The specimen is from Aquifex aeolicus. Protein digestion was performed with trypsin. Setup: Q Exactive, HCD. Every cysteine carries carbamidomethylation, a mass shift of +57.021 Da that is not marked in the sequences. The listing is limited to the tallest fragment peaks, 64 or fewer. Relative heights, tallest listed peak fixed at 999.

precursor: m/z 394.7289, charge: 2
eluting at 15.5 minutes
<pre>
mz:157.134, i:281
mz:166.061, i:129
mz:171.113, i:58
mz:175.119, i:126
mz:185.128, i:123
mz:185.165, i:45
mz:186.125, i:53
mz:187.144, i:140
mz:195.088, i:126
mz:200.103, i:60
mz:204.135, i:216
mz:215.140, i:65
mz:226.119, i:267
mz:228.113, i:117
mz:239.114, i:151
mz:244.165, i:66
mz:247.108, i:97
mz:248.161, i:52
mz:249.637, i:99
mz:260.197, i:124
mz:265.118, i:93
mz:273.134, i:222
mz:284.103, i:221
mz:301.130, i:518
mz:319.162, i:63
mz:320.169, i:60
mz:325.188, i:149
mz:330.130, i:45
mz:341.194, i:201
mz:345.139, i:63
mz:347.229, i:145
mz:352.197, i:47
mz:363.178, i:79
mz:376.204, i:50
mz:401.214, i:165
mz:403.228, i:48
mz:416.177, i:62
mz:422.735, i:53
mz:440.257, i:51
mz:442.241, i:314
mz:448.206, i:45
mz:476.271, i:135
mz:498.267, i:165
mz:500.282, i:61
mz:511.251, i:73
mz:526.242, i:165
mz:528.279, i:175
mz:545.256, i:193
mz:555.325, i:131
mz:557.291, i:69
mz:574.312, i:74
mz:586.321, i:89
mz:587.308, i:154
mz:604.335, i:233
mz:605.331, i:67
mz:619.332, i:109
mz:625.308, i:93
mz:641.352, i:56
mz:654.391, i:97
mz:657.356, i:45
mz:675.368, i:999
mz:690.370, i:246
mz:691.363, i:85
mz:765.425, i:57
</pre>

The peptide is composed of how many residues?
7 amino acid residues.

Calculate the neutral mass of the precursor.
(m/z − 1.00728) × 2 = 787.443 Da.

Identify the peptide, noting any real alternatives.
IAQESIK
Confidence in the match: near certain, 99%

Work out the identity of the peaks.
157.134 = a2 | 185.128 = b2 | 260.197 = y2 | 345.139 = internal QES | 347.229 = y3 | 416.177 = internal AQES | 476.271 = y4 | 511.251 = b5-H2O | 586.321 = y5-H2O | 587.308 = y5-NH3 | 604.335 = y5 | 657.356 = y6-H2O | 675.368 = y6

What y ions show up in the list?
y2, y3, y4, y5 and y6.